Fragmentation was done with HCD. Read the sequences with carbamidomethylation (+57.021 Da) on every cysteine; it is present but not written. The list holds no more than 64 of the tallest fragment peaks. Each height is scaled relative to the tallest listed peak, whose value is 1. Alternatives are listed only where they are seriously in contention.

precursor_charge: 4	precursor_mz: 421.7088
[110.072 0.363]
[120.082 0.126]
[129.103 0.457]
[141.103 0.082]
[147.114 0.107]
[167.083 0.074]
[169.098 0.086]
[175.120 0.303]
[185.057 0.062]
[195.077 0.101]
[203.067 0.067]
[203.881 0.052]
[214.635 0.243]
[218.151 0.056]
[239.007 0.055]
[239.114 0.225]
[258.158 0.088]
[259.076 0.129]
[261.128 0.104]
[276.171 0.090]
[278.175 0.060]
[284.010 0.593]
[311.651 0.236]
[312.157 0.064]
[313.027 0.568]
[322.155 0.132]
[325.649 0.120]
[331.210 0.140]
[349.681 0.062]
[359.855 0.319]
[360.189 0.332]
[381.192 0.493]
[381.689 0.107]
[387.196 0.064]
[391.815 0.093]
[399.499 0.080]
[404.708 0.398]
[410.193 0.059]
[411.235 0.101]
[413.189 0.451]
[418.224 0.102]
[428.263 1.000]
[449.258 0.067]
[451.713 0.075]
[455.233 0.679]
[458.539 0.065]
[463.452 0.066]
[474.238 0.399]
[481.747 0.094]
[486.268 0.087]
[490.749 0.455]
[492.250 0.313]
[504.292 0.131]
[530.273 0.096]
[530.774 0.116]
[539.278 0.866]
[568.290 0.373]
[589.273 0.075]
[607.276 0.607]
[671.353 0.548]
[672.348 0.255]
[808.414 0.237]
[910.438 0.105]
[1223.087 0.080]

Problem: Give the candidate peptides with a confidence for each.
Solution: KFESDPATHNEPGVR [99%]

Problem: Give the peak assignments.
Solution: 175.120 (y1 +R), 331.210 (y3 +GV), 428.263 (y4 +P), 214.635 (y4^2), 671.353 (y6 +NE), 808.414 (y7 +H), 404.708 (y7^2), 455.233 (y8^2 +T), 490.749 (y9^2 +A), 539.278 (y10^2 +P), 359.855 (y10^3), 276.171 (b2 +KF), 492.250 (b4 +ES), 607.276 (b5 +D), 411.235 (y4-17), 481.747 (y9-18^2), 530.273 (y10-18^2), 258.158 (b2-18), 474.238 (b4-18), 141.103 (internal-PA-28), 169.098 (internal-PA), 185.057 (internal-SD-18), 203.067 (internal-SD), 239.114 (internal-TH), 110.072 (immonium H), 120.082 (immonium F), 360.189 (y10^3 13C), 530.774 (y10-18^2 13C)

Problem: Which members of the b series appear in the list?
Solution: b2, b4 and b5.

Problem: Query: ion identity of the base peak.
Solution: m/z 428.263 is assigned as y4, that is, the last 4 residues (PGVR), charge 1+.

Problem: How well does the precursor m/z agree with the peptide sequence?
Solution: The computed m/z is 421.7076; the error is therefore +2.9 ppm.

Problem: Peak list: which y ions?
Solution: y1, y3, y4, y6, y7, y8, y9 and y10.